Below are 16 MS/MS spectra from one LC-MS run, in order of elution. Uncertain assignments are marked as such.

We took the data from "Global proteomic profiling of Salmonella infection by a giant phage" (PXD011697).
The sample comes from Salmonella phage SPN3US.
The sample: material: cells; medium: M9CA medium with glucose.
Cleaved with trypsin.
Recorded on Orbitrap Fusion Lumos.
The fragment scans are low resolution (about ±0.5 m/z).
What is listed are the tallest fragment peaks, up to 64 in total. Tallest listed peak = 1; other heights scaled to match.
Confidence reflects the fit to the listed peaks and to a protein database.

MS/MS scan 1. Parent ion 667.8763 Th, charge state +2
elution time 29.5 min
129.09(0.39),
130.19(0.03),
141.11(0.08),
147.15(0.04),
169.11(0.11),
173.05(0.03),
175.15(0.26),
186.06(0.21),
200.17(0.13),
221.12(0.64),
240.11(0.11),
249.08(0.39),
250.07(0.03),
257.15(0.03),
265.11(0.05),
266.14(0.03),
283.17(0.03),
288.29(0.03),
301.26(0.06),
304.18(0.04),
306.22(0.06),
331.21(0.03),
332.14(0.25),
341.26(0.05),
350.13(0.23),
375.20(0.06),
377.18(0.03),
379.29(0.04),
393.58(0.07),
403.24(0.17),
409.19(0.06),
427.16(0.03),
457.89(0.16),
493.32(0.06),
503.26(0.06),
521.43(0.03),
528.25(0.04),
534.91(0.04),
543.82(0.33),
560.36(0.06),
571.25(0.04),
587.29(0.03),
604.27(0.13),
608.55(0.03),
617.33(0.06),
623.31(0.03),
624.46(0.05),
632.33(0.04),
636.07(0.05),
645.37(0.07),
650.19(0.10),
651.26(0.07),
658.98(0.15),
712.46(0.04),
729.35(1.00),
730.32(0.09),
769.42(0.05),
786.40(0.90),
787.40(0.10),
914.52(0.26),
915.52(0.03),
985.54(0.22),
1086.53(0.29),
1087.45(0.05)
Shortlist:
1) TFTAK[+57.0215]PETVKR | 50%
2) TFTAKPETVK[+57.0215]R | 15%
3) something unlisted | 35%
Same sequence; the site is what is uncertain.
Peak identities (first sequence):
- 175.15: y1
- 221.12: a2
- 249.08: b2
- 332.14: b3-H2O
- 350.13: b3
- 403.24: b4-H2O
- 457.89: y7++
- 493.32: y8++
- 503.26: y4
- 543.82: y9++
- 617.33: y10++
- 632.33: y5
- 658.98: prec-H2O++
- 712.46: y6-NH3
- 729.35: y6
- 730.32: y6 isotope
- 914.52: y7
- 985.54: y8
- 1086.53: y9
- 1087.45: y9 isotope

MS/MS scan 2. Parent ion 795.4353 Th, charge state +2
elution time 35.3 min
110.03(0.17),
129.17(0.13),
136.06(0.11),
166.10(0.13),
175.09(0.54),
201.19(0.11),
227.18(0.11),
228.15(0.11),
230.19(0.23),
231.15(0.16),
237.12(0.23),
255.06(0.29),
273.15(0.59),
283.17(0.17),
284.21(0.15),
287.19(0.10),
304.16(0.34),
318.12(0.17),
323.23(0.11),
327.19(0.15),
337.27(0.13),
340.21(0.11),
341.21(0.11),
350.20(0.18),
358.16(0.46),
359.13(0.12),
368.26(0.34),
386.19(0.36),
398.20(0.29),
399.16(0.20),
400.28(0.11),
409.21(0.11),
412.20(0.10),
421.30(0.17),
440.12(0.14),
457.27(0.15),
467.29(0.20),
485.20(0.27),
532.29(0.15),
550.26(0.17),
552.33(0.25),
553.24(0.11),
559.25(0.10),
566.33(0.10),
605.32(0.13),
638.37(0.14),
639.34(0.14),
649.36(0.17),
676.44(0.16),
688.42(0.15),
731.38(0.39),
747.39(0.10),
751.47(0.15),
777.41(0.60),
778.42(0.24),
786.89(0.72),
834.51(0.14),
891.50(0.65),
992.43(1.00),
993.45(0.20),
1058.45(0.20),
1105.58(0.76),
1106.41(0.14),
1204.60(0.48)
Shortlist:
1) SAGGIVLTGSAAGK[+57.0215]STR | 70%
2) something unlisted | 30%
Peak identities:
- 175.09: y1
- 255.06: b4-H2O
- 273.15: b4
- 358.16: a5
- 368.26: b5-H2O
- 386.19: b5
- 457.27: a6
- 467.29: b6-H2O
- 485.20: b6
- 605.32: y5
- 676.44: y6
- 747.39: y7
- 786.89: prec-H2O++
- 834.51: y8
- 891.50: y9
- 992.43: y10
- 993.45: y10 isotope
- 1105.58: y11
- 1106.41: y11 isotope
- 1204.60: y12

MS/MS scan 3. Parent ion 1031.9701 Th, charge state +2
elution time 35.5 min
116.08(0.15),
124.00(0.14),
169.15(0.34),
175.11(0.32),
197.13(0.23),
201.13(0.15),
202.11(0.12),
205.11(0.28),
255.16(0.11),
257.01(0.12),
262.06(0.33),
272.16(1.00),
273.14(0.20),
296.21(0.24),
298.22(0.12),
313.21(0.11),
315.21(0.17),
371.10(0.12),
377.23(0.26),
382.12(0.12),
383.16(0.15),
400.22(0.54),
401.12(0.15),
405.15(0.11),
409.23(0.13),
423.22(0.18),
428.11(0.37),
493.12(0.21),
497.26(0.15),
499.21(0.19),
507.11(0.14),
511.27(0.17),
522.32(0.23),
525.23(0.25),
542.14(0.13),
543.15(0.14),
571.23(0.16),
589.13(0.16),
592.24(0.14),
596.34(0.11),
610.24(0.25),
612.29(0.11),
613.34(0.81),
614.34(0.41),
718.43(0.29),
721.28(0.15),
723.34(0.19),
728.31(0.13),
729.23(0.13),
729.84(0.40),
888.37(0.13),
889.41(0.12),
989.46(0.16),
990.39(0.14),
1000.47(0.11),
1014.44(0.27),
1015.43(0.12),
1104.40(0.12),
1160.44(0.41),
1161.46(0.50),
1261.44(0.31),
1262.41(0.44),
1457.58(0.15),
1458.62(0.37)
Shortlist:
1) GM[+15.9949]GE[+14.0157]SNPVTGNTC[+57.0215]DNVKPR | 90%
Share of listed intensity explained: 43%
Peak identities:
- 175.11: y1
- 205.11: b2
- 255.16: y2-NH3
- 262.06: b3
- 272.16: y2
- 383.16: y3-NH3
- 400.22: y3
- 401.12: y3 isotope
- 405.15: b4
- 499.21: y4
- 589.13: b6-NH3
- 596.34: y5-NH3
- 613.34: y5
- 614.34: y5 isotope
- 728.31: y6
- 729.84: y13++
- 888.37: y7
- 989.46: y8
- 1160.44: y10
- 1261.44: y11
- 1457.58: y13

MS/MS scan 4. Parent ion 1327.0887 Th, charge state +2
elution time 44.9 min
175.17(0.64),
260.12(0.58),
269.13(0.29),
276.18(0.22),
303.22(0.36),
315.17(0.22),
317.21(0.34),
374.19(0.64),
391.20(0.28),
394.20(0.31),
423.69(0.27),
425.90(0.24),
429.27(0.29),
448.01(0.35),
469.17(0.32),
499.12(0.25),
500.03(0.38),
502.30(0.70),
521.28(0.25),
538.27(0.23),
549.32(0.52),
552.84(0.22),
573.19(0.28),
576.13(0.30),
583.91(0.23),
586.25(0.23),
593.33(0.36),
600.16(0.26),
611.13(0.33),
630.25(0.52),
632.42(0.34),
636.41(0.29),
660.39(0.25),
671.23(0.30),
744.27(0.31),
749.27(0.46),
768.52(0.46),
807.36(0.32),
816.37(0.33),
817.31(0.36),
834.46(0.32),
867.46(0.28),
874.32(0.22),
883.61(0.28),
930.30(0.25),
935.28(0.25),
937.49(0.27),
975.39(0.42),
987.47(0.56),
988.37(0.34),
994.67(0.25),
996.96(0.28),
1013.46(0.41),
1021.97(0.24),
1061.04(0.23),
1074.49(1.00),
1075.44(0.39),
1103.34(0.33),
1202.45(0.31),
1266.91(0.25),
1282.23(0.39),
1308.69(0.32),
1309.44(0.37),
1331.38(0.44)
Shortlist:
1) MMQGGAQFGGGYHQQSGGGWQQAQR isolated at M+1 | 95%
Share of listed intensity explained: 34%
Peak identities:
- 175.17: y1
- 303.22: y2
- 374.19: y3
- 391.20: b3
- 448.01: b4
- 502.30: y4
- 576.13: b6
- 630.25: y5
- 816.37: y6
- 930.30: y8
- 937.49: a10
- 987.47: y9
- 988.37: y9 isotope
- 1074.49: y10
- 1075.44: y10 isotope
- 1103.34: y21++
- 1202.45: y11

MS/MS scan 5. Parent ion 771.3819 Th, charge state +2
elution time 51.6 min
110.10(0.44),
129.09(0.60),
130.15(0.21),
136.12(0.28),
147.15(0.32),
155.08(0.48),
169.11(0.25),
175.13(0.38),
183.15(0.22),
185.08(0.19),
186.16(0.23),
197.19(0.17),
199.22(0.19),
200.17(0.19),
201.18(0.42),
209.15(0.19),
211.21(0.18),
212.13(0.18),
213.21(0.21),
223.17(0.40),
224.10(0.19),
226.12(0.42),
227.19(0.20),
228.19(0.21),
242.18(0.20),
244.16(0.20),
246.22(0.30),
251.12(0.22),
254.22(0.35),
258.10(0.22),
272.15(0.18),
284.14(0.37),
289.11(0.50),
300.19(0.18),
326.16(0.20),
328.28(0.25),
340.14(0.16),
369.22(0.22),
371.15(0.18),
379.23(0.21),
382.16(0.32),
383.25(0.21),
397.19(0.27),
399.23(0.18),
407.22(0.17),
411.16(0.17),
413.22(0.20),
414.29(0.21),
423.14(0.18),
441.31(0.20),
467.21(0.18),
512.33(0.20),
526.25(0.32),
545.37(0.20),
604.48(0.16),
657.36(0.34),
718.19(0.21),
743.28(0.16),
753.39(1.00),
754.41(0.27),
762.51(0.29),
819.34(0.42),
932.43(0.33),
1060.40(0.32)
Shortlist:
1) EVPGVQLTNE[+14.0157]GDNR | 80%
2) EVPGVQLTNEGD[+14.0157]NR | 10%
Same sequence; the site is what is uncertain.
Peak identities (first sequence):
- 175.13: y1
- 201.18: a2
- 272.15: y2-NH3
- 289.11: y2
- 326.16: b3
- 657.36: y12++
- 718.19: y6
- 762.51: prec-H2O++
- 819.34: y7
- 932.43: y8
- 1060.40: y9

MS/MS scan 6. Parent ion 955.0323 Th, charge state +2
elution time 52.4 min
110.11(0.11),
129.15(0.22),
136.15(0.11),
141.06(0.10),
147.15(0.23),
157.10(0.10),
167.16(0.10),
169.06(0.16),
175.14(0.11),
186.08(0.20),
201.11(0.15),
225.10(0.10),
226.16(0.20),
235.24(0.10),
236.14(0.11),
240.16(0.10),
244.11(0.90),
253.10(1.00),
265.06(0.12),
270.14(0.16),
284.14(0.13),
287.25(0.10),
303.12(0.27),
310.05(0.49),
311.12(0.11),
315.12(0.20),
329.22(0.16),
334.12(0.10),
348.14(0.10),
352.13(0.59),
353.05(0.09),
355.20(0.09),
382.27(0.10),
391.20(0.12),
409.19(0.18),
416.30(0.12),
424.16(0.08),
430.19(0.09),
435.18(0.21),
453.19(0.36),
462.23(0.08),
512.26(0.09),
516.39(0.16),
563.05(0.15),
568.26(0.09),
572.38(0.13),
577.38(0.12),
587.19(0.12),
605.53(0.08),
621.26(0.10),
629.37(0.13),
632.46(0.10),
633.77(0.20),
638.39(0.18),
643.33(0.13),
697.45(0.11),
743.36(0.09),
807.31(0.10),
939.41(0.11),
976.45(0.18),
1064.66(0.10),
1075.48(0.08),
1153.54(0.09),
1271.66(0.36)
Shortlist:
1) DHVTK[+57.0215]PVVGYIAGVTAPK | 90%
Share of listed intensity explained: 52%
Peak identities:
- 110.11: immonium H
- 129.15: y1-H2O
- 136.15: immonium Y
- 147.15: y1
- 225.10: a2
- 226.16: y2-H2O
- 244.11: y2
- 253.10: b2
- 315.12: y3
- 334.12: b3-H2O
- 352.13: b3
- 353.05: b3 isotope
- 416.30: y4
- 435.18: b4-H2O
- 453.19: b4
- 572.38: y6
- 621.26: b5-NH3
- 638.39: b5
- 643.33: y7
- 976.45: y10
- 1075.48: y11
- 1153.54: b10
- 1271.66: y13

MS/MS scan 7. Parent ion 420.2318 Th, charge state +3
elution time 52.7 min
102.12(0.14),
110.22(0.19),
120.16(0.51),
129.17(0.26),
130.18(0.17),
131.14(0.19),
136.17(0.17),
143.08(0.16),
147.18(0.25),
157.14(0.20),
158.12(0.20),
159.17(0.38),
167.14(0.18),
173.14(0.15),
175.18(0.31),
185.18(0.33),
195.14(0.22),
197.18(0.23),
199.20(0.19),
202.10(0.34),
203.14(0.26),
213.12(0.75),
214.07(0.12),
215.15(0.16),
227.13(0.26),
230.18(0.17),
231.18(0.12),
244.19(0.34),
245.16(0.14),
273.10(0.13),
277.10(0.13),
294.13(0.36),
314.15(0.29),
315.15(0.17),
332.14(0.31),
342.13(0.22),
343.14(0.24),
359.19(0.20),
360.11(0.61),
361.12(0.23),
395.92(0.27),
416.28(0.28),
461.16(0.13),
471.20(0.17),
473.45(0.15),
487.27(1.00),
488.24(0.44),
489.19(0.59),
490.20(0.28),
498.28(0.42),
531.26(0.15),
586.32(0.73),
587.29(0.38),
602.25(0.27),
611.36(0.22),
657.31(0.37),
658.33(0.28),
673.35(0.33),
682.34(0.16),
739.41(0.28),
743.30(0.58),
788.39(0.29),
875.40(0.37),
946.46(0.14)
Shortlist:
1) [+26.0157]-EGFELAVSRPK | 85%
2) something unlisted | 15%
Share of listed intensity explained: 45%
Peak identities:
- 120.16: immonium F
- 147.18: y1
- 185.18: a2
- 195.14: b2-H2O
- 213.12: b2
- 227.13: y2-NH3
- 244.19: y2
- 294.13: y5++
- 332.14: a3
- 342.13: b3-H2O
- 360.11: b3
- 461.16: a4
- 471.20: b4-H2O
- 487.27: y4
- 488.24: y4 isotope
- 489.19: b4
- 586.32: y5
- 602.25: b5
- 657.31: y6
- 673.35: b6

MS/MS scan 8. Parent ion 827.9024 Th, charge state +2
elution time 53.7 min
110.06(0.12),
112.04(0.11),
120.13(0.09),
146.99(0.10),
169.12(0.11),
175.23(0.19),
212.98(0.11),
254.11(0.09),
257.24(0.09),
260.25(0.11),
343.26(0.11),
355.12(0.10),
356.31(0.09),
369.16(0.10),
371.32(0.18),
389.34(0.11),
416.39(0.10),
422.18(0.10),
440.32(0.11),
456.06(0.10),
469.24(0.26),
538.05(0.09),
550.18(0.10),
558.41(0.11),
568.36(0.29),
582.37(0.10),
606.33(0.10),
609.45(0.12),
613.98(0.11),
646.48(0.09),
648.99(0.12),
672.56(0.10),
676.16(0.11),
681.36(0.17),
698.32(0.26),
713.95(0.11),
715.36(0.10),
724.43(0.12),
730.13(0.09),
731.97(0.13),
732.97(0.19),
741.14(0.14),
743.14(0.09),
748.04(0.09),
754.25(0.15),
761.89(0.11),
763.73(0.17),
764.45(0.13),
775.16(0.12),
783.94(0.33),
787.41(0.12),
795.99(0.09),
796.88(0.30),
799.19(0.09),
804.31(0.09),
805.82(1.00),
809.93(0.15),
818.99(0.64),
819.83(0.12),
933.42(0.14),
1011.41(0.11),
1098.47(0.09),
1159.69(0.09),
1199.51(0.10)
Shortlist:
1) STAVHLLEGTDN[+0.9840]GPDK | 90%
Share of listed intensity explained: 21%
Peak identities:
- 110.06: immonium H
- 146.99: y1
- 260.25: b3
- 416.39: y4
- 609.45: b6
- 646.48: y6
- 648.99: y12++ or b13++
- 698.32: y13++
- 804.31: y8
- 818.99: prec-H2O++
- 933.42: y9
- 1159.69: y11

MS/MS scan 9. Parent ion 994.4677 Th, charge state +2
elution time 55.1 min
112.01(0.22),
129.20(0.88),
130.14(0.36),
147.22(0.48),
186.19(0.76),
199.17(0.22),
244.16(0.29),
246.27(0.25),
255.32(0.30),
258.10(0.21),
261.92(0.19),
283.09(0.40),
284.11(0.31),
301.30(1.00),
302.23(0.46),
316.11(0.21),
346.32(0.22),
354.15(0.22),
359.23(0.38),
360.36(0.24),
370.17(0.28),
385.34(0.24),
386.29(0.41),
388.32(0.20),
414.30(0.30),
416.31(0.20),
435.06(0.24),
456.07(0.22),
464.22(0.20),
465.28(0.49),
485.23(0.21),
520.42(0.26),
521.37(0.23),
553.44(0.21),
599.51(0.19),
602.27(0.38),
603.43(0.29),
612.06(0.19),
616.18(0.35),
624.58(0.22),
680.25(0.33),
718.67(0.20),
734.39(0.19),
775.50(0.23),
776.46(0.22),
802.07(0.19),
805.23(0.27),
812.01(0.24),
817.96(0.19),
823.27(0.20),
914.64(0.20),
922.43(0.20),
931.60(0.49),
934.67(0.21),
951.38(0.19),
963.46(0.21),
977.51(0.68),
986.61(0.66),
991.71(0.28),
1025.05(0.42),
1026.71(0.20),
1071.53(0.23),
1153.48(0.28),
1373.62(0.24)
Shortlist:
1) GKDISNGYGASYGDQ[+0.9840]DIVK | 85%
2) something unlisted | 15%
Share of listed intensity explained: 30%
Peak identities:
- 129.20: y1-H2O
- 147.22: y1
- 186.19: b2
- 246.27: y2
- 283.09: b3-H2O
- 301.30: b3
- 359.23: y3
- 386.29: a4
- 414.30: b4
- 775.50: y7
- 963.46: b10
- 1153.48: y11
- 1373.62: y13

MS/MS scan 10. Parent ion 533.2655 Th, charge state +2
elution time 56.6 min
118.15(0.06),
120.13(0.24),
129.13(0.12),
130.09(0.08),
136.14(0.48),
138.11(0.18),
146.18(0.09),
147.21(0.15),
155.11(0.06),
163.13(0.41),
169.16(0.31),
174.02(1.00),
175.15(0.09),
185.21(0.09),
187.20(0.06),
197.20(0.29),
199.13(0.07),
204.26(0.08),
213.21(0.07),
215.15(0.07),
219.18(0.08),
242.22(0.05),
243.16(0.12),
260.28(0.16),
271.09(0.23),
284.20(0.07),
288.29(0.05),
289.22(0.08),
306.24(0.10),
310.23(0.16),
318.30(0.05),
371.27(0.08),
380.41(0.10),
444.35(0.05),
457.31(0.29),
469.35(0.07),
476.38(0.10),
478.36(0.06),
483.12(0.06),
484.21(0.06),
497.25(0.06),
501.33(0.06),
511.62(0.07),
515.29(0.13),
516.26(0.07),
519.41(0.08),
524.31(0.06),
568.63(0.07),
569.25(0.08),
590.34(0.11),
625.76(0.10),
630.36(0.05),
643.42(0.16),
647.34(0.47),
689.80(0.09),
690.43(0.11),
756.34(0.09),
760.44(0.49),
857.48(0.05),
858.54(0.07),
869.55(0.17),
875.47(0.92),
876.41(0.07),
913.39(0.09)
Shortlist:
1) W[+3.9949]DLGNSELK | 90%
Share of listed intensity explained: 37%
Peak identities:
- 129.13: y1-H2O
- 147.21: y1
- 163.13: a1
- 242.22: y2-H2O
- 243.16: y2-NH3
- 260.28: y2
- 288.29: b2-H2O
- 306.24: b2
- 371.27: y3-H2O
- 476.38: y4 or b4
- 524.31: prec-H2O++
- 590.34: b5 or y5
- 630.36: y6-NH3
- 647.34: y6
- 760.44: y7
- 857.48: y8-H2O
- 858.54: y8-NH3
- 875.47: y8
- 876.41: y8 isotope

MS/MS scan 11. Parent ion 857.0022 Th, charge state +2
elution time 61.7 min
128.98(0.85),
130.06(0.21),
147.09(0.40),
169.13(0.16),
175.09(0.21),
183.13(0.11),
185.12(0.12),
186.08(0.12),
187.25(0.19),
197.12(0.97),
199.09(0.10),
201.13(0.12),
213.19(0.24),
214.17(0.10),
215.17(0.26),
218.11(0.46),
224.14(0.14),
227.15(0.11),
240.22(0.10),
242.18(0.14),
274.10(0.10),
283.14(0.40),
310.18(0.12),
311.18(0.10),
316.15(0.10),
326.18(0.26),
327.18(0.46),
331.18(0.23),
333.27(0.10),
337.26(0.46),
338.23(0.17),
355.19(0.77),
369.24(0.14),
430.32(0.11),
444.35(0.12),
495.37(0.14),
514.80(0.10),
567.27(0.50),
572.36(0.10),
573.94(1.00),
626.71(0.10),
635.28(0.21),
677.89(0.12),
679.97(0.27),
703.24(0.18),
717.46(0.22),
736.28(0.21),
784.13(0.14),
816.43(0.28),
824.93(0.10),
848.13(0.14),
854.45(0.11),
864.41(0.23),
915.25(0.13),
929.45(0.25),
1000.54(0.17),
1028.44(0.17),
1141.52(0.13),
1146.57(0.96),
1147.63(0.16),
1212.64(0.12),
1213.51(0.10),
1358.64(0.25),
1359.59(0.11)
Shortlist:
1) KILPDPK[+57.0215]FGSELLAK | 70%
2) something unlisted | 30%
Peak identities:
- 128.98: y1-H2O
- 147.09: y1
- 201.13: y2-NH3
- 218.11: y2
- 224.14: b2-H2O
- 242.18: b2
- 327.18: a3
- 331.18: y3
- 337.26: b3-H2O
- 355.19: b3
- 444.35: y4
- 567.27: b5
- 573.94: y10++
- 635.28: b11++
- 679.97: y12++
- 717.46: y7
- 736.28: y13++
- 848.13: prec-H2O++
- 864.41: y8
- 1146.57: y10
- 1147.63: y10 isotope
- 1358.64: y12
- 1359.59: y12 isotope

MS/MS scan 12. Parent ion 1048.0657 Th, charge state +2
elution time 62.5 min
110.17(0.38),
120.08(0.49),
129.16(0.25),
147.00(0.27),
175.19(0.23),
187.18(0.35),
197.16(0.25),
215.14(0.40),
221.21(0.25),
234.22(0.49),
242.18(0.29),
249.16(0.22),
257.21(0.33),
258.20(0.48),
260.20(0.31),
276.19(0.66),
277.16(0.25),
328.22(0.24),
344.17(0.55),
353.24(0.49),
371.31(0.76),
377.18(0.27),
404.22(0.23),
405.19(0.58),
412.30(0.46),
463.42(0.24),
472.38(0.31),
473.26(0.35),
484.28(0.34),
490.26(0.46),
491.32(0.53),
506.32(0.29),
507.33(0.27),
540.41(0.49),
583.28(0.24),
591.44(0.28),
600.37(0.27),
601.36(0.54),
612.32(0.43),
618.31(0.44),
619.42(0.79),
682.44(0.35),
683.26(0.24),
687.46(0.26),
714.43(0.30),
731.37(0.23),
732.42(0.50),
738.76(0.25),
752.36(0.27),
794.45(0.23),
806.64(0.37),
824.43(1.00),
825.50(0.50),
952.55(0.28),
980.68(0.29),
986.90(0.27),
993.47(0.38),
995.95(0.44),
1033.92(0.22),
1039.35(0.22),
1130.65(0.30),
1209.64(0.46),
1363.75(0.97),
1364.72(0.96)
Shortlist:
1) LTFQQ[+0.9840]LPGTGVKPDQLHSK | 65%
2) LTFQ[+0.9840]QLPGTGVKPDQLHSK | 15%
3) LTFQQLPGTGVKPDQLHSK isolated at M+1 | 15%
Peak identities (first sequence):
- 110.17: immonium H
- 120.08: immonium F
- 129.16: y1-H2O
- 147.00: y1
- 187.18: a2
- 197.16: b2-H2O
- 215.14: b2
- 234.22: y2
- 344.17: b3-H2O
- 371.31: y3
- 473.26: b4-NH3
- 484.28: y4
- 490.26: b4
- 601.36: b5-H2O
- 612.32: y5
- 619.42: b5
- 682.44: y13++
- 714.43: b6-H2O
- 732.42: b6
- 794.45: y15-H2O++
- 806.64: b15++
- 824.43: y7
- 825.50: y7 isotope
- 952.55: y8
- 1039.35: prec-H2O++
- 1209.64: y11
- 1363.75: y13
- 1364.72: y13 isotope

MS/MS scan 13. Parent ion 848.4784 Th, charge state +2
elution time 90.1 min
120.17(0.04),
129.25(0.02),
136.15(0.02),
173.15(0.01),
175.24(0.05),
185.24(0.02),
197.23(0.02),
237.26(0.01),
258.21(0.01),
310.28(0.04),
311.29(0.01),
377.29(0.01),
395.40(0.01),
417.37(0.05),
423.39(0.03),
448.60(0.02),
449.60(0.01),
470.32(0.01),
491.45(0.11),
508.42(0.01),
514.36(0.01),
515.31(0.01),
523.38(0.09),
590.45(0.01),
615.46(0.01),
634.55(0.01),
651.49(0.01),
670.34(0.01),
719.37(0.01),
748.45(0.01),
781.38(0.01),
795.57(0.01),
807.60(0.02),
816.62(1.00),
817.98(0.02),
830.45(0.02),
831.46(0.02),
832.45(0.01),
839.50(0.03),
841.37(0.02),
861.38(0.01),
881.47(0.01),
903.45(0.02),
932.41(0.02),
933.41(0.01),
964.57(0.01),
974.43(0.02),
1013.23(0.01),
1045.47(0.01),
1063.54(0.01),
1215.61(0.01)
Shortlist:
1) [+26.0157]-IGLLLDM[+15.9949]PLRDIER | 40%
2) something unlisted | 60%
Peak identities:
- 175.24: y1
- 197.23: b2
- 310.28: b3
- 417.37: y3
- 423.39: b4
- 523.38: y8++
- 839.50: prec-H2O++

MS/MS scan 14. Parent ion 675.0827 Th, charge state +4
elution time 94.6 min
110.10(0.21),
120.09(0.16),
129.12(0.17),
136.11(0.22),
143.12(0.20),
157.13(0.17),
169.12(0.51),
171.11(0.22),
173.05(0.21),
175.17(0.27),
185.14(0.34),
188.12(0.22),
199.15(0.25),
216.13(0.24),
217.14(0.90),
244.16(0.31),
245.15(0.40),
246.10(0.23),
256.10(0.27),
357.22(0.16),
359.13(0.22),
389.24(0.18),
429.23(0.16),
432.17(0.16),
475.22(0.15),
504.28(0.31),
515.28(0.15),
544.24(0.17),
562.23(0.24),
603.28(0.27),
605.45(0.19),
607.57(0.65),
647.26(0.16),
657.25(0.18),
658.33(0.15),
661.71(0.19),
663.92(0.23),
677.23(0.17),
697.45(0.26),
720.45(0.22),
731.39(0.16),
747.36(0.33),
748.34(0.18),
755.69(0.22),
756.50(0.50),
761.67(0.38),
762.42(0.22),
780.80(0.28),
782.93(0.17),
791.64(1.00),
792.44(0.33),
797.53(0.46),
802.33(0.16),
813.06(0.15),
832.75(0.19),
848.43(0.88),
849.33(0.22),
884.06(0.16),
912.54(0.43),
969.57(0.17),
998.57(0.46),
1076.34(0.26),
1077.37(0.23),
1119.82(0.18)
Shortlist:
1) IMNTNGAGDGALAALLHDITAN[+0.9840]SYHR | 95%
Share of listed intensity explained: 39%
Peak identities:
- 110.10: immonium H
- 136.11: immonium Y
- 175.17: y1
- 217.14: a2
- 245.15: b2
- 359.13: b3
- 475.22: y3
- 544.24: y4-H2O
- 562.23: y4
- 647.26: y18+++
- 677.23: y5
- 731.39: y6-NH3 or a8
- 756.50: y13++
- 791.64: y14++
- 848.43: y15++
- 884.06: y16++
- 912.54: y17++
- 998.57: y19++
- 1119.82: y22++

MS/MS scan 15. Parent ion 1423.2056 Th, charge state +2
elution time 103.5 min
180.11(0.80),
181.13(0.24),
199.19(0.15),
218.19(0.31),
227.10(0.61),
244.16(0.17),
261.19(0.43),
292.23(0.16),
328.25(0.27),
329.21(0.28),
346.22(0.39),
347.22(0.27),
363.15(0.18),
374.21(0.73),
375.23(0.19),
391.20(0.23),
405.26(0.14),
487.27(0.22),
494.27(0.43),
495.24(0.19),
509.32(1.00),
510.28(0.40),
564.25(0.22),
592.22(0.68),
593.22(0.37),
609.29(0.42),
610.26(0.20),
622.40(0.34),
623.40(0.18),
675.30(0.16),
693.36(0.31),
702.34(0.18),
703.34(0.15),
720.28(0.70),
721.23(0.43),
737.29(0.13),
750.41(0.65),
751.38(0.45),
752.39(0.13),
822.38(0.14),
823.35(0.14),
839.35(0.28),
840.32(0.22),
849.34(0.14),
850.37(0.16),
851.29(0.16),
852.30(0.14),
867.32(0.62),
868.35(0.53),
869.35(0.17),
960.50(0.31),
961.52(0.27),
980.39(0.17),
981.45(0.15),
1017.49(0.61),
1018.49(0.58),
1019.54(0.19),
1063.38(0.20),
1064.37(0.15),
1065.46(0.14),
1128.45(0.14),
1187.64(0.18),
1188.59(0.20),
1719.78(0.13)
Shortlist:
1) AGLSHQQQLRM[+15.9949]FNQLDSHDTARFK isolated at M+1 | 60%
2) something unlisted | 40%
Peak identities:
- 329.21: b4
- 622.40: y5
- 623.40: y5 isotope
- 737.29: y6
- 822.38: a8
- 850.37: b8

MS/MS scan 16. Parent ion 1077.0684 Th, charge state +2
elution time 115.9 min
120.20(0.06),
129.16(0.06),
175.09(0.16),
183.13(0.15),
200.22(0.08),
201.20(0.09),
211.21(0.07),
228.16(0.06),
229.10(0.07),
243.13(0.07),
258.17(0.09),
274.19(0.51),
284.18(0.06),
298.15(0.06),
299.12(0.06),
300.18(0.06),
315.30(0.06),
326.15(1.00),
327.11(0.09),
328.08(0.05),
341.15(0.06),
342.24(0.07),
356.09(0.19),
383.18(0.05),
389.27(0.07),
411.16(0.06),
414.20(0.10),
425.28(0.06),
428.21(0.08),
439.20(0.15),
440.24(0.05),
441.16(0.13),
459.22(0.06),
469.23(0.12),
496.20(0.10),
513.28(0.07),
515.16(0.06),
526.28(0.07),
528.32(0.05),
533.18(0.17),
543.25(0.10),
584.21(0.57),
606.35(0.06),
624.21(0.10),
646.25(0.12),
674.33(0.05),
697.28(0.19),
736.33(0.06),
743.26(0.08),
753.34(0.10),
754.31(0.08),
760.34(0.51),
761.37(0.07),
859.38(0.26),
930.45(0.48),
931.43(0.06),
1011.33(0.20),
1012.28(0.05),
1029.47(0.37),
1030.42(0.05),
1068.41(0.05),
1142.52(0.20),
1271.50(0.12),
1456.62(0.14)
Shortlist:
1) [-18.0106]-EFPIDLGQEIVAVNLGSDVR | 75%
2) something unlisted | 25%
Peak identities:
- 175.09: y1
- 274.19: y2
- 356.09: b3
- 389.27: y3
- 441.16: a4
- 459.22: y4-NH3
- 469.23: b4
- 533.18: y5
- 584.21: b5
- 646.25: y6
- 697.28: b6
- 736.33: b7-H2O
- 743.26: y7-NH3
- 754.31: b7
- 760.34: y7
- 761.37: y7 isotope
- 859.38: y8
- 930.45: y9
- 931.43: y9 isotope
- 1011.33: b9
- 1012.28: b9 isotope
- 1029.47: y10
- 1030.42: y10 isotope
- 1142.52: y11
- 1271.50: y12
- 1456.62: y14